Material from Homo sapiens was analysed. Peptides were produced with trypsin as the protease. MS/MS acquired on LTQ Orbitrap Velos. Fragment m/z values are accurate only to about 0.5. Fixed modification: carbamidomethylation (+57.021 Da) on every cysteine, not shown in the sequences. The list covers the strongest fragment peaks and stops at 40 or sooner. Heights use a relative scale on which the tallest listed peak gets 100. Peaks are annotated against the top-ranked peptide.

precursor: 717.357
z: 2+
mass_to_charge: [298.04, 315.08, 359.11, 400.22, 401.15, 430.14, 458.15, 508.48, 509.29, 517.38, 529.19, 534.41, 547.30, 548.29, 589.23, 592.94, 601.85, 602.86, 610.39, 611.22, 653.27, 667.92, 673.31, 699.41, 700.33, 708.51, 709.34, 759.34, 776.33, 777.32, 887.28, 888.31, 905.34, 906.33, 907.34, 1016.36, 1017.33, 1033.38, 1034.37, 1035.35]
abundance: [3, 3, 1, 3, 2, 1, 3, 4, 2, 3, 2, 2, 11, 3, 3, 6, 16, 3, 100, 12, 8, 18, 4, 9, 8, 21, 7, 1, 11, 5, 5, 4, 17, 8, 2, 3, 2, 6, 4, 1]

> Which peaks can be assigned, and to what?
y3 = 400.22 | b3 = 401.15 | y8++ = 517.38 | y4 = 547.30 | y4 isotope = 548.29 | y9++ = 610.39 | y10++ = 667.92 | prec-H2O++ = 708.51 | y6-NH3 = 759.34 | y6 = 776.33 | y6 isotope = 777.32 | b7 = 887.28 | y7 = 905.34 | y7 isotope = 906.33 | y8 = 1033.38 | b8 = 1034.37 | b8 isotope = 1035.35

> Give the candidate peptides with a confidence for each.
VDWQENDFSK[+4.0251]R[+6.0201] [0.99]

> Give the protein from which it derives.
Acetyl-CoA carboxylase 1 (ACACA, Q13085), residues 267 to 277.

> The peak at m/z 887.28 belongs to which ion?
m/z 887.28 is due to b7, that is, the first 7 residues (VDWQEND), charge 1+.